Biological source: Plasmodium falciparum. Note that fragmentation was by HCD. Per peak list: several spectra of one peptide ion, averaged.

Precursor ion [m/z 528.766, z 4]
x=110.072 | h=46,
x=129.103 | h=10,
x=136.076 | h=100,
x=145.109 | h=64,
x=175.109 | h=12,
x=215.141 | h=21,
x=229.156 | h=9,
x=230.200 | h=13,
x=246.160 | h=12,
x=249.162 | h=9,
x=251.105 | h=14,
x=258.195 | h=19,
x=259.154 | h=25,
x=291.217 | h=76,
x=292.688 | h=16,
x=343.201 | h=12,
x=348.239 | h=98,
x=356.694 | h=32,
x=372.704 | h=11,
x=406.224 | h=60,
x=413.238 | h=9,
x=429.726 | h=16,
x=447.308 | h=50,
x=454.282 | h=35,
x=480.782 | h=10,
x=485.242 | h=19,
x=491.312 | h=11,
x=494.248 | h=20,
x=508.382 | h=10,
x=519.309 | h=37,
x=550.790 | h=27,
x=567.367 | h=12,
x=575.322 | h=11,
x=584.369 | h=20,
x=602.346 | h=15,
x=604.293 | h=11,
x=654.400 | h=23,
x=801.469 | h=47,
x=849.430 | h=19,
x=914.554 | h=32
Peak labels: 291.217: y1, 348.239: y2, 447.308: y3, 584.369: y4, 292.688: y4^2+, 372.704: y5^2+, 429.726: y6^2+, 494.248: y7^2+, 550.790: y8^2+, 259.154: b1, 406.224: b2, 519.309: b3, 849.430: b6, 485.242: y7-H2O^2+, 602.346: b4-H2O, 491.312: a3, 215.141: int IT, 110.072: immonium H, 136.076: immonium Y, 145.109: intact tag
Interpretation: (itraq4)-NFITNDYLENC(cam)HVGK(itraq4)
P(correct): 0.99
Other contenders: none
Modifications: an iTRAQ 4-plex tag on the N-terminus, carbamidomethylation on C11 and an iTRAQ 4-plex tag on K15
Theoretical neutral mass: 2111.0350 Da
Bonds covered: 12 of 14
Stretches of unproven order: T4-D6